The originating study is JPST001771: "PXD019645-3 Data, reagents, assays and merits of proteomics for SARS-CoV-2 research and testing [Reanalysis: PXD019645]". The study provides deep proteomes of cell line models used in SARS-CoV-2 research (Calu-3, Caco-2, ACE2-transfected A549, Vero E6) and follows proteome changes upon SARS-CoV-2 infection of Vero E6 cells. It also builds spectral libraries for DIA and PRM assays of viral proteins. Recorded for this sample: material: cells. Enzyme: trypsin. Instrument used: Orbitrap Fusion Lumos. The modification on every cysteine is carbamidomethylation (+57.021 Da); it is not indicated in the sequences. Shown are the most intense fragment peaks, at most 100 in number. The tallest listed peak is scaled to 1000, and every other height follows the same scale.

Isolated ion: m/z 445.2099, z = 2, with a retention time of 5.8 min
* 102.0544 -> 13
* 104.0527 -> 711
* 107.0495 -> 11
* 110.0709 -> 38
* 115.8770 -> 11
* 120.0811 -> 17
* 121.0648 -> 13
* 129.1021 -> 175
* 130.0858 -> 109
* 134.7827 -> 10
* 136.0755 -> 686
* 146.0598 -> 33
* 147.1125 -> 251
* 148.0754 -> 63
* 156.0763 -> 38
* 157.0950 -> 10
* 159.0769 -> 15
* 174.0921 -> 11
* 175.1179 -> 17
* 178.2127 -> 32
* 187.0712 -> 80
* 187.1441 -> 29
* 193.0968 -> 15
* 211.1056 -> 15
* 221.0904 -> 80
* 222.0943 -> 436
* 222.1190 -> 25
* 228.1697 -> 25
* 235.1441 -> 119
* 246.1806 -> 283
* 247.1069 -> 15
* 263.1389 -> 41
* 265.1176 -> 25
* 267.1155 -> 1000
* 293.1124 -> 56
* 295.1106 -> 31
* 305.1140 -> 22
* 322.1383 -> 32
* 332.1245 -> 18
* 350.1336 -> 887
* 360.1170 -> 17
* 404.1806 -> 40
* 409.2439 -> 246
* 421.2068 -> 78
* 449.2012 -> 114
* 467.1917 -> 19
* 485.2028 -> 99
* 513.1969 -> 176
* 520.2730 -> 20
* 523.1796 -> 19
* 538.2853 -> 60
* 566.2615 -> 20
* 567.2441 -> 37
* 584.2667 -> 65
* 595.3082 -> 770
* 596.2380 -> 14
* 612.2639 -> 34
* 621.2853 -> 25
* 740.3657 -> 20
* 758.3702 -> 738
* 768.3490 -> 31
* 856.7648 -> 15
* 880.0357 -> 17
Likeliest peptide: MYGEYVK
Certainty: 0.99
Theoretical neutral mass: 888.4051 Da; Mass error: +0.1 ppm; Intensity explained: 83%; Cleavages seen: 6 of 6
Peak annotations: [(102.0544, "E immonium"), (104.0527, "M immonium"), (129.1021, "y1-H2O"), (130.0858, "y1-NH3"), (136.0755, "Y immonium"), (147.1125, "y1"), (159.0769, "internal GE-CO"), (187.0712, "internal GE"), (193.0968, "internal YG-CO"), (221.0904, "internal YG"), (228.1697, "y2-H2O"), (235.1441, "internal YV-CO"), (246.1806, "y2"), (263.1389, "internal YV"), (265.1176, "internal EY-CO"), (267.1155, "a2"), (293.1124, "internal EY"), (295.1106, "b2"), (332.1245, "internal YGE-H2O"), (350.1336, "internal YGE"), (409.2439, "y3"), (449.2012, "internal GEYV"), (513.1969, "internal YGEY"), (520.2730, "y4-H2O"), (538.2853, "y4"), (595.3082, "y5"), (740.3657, "y6-H2O"), (758.3702, "y6")]